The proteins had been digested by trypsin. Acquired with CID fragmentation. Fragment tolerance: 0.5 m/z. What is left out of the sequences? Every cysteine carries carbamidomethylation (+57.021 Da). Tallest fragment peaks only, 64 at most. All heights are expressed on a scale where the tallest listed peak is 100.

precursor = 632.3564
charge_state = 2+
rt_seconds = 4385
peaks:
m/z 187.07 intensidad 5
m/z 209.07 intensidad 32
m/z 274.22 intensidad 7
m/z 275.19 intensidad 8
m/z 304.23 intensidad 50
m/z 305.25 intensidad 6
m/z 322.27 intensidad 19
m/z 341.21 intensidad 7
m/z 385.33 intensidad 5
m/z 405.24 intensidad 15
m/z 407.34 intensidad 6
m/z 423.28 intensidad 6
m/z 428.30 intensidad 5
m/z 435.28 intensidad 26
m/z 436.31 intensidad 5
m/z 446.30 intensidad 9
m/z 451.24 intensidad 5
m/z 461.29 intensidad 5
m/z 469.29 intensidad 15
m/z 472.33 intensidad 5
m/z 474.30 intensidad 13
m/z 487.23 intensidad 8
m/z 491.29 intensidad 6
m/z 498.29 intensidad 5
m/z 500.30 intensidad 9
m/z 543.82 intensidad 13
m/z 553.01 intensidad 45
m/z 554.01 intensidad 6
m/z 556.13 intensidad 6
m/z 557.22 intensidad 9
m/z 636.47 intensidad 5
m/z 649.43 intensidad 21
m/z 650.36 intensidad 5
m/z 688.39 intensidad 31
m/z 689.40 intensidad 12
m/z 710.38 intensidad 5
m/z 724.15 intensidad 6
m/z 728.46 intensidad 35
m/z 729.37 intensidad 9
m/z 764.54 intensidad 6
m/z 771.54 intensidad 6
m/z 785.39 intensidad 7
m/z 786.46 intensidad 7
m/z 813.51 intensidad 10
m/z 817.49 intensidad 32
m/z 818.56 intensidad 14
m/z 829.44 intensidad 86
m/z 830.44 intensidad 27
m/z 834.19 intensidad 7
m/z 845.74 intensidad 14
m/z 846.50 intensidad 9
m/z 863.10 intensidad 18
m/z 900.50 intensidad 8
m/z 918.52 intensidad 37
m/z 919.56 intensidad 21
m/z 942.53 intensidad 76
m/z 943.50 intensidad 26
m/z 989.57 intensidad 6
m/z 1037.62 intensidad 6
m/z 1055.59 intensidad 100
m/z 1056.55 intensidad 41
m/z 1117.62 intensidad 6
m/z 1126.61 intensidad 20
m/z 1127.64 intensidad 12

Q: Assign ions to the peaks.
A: y3 at 275.19, y5 at 461.29, y8 at 728.46, y9 at 829.44, y10 at 942.53, y11 at 1055.59, y12 at 1126.61, b2 at 209.07, b3 at 322.27, b4 at 435.28, b6 at 649.43, b10 at 989.57, b12 at 1117.62, y6-H2O at 500.30, y8-H2O at 710.38, y11-H2O at 1037.62, b3-H2O at 304.23, b8-H2O at 785.39, b8-NH3 at 786.46, a4 at 407.34, b4 isotope at 436.31, b6 isotope at 650.36, y8 isotope at 729.37, y9 isotope at 830.44, y10 isotope at 943.50, y11 isotope at 1056.55, y12 isotope at 1127.64

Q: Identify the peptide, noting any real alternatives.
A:
1. HALLTLPGGEGAK, 99%